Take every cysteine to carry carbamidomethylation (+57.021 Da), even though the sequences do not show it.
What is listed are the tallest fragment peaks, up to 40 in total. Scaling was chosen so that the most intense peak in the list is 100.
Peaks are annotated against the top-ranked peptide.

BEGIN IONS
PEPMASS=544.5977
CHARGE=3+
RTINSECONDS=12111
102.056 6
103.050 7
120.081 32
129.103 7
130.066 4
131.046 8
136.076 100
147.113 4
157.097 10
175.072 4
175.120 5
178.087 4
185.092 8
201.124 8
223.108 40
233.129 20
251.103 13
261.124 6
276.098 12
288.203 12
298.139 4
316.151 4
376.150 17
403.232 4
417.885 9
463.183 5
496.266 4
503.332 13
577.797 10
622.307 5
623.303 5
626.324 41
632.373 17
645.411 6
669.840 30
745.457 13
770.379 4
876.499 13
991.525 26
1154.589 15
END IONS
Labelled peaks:
* 147.11 = y(1)
* 503.33 = y(4)
* 632.37 = y(5)
* 745.46 = y(6)
* 876.50 = y(7)
* 991.53 = y(8)
* 496.27 = y(8)(2+)
* 1154.59 = y(9)
* 577.80 = y(9)(2+)
* 626.32 = y(10)(2+)
* 417.89 = y(10)(3+)
* 669.84 = y(11)(2+)
* 131.05 = b(1)
* 129.10 = y(1)-H2O
* 276.10 = b(2)-H2O
* 103.05 = a(1)
* 157.10 = int(SP-CO)
* 185.09 = int(SP)
* 201.12 = int(SI)
* 223.11 = int(YS-CO)
* 233.13 = int(PY-CO)
* 251.10 = int(YS)
* 261.12 = int(PY)
* 376.15 = int(PYD)
* 463.18 = int(SPYD)
* 102.06 = imm. E
* 136.08 = imm. Y
Leading candidate: [Carbamyl]-SYSPYDMLESIRK (0.99)
Mass error: +3.2 ppm
Share of listed intensity explained: 83%
Precursor neutral mass: 1630.771 Da
Order not shown by the fragments: S10-R12

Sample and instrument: Species of origin: Homo sapiens. Experimental condition: material: cell line; strain: IGROV1CP. Digested with trypsin. Ions fragmented via HCD.